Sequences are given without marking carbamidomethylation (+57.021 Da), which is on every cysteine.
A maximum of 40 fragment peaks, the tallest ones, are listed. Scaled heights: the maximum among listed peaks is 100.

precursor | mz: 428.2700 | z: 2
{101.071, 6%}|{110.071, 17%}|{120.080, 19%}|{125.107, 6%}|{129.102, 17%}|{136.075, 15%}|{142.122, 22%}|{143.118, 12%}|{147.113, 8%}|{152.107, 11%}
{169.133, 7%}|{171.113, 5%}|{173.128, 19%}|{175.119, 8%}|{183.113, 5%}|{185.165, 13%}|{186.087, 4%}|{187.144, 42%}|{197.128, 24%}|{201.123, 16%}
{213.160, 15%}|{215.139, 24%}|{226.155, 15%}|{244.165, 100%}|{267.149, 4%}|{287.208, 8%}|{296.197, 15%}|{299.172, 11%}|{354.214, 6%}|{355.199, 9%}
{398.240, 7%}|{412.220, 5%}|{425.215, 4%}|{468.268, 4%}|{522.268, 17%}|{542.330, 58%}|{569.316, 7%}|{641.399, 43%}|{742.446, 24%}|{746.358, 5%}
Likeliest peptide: LTVNAPIK 75%; LTVNAIPK 20%
Two adjacent residues could be the other way round.
Observed mass: 854.525 Da
Fragment annotation, assuming the first:
y1-H2O 129.102
y1 147.113
a2 187.144
b2-H2O 197.128
b2 215.139
b3-H2O 296.197
y5 542.330
y6 641.399
y7 742.446

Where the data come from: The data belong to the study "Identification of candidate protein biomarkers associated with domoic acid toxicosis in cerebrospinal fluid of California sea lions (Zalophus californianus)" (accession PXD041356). The biological material was derived from Zalophus californianus. Recorded for this sample: material: cerebrospinal fluid; setting: stranded animals in rehabilitation, collected post-mortem. Proteolysis: trypsin. Spectra were acquired on Orbitrap Fusion Lumos.